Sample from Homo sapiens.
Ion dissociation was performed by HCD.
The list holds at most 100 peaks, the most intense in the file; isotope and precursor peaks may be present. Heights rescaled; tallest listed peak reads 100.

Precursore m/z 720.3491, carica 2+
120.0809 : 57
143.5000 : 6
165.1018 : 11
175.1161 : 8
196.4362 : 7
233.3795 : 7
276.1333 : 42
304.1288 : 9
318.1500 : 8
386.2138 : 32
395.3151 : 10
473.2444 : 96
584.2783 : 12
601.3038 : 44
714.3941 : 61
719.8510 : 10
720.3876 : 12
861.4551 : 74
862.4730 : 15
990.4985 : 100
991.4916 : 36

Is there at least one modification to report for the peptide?
No, none.

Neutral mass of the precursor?
With 1.00728 as the proton mass, (m/z − 1.00728) × 2 = 1438.684 Da.

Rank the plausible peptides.
SSFQEFLQSPNR
Match probability: 0.99

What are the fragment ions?
120.0809 -> immonium F | 175.1161 -> y1 | 276.1333 -> internal FQ | 304.1288 -> b3-H2O | 386.2138 -> y3 | 473.2444 -> y4 | 584.2783 -> y5-NH3 | 601.3038 -> y5 | 714.3941 -> y6 | 861.4551 -> y7 | 990.4985 -> y8

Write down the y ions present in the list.
y1, y3, y4, y5, y6, y7 and y8.

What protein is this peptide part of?
Proton-activated chloride channel (PACC1, Q9H813), residues 205 to 216.

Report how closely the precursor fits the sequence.
Since the calculated m/z is 720.3493, the error works out to -0.3 ppm.